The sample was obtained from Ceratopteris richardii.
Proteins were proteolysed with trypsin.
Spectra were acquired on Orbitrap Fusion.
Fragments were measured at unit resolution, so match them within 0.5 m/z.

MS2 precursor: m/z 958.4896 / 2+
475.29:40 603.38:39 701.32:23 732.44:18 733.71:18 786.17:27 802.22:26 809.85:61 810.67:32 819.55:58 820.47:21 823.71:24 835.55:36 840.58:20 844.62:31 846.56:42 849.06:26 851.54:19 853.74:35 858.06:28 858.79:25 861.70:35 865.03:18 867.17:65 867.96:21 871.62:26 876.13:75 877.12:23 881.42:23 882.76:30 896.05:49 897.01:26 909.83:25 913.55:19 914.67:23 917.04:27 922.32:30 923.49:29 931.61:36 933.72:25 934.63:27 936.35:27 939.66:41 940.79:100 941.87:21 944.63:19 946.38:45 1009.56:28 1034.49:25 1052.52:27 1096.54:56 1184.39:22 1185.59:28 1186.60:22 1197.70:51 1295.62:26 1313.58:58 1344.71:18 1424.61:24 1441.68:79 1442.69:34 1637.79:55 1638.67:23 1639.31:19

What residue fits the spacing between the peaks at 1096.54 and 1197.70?
The spacing comes out at 101.16. That corresponds to threonine (T), residue mass 101.05.

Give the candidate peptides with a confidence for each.
EVIETFTSYNEKPVIF (confidence 99%)

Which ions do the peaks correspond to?
475.29 y(4); 603.38 y(5); 732.44 y(6); 846.56 y(7); 1009.56 y(8); 1096.54 y(9); 1197.70 y(10); 1344.71 y(11); 844.62 y(14)(2+); 1184.39 b(10); 1313.58 b(11); 1441.68 b(12); 1637.79 b(14); 819.55 b(14)(2+); 876.13 b(15)(2+); 701.32 b(6)-18; 1052.52 b(9)-18; 1295.62 b(11)-18; 1424.61 b(12)-17; 1442.69 b(12)+i; 1638.67 b(14)+i

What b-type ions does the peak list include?
b10, b11, b12, b14 and b15.

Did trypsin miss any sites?
No missed sites.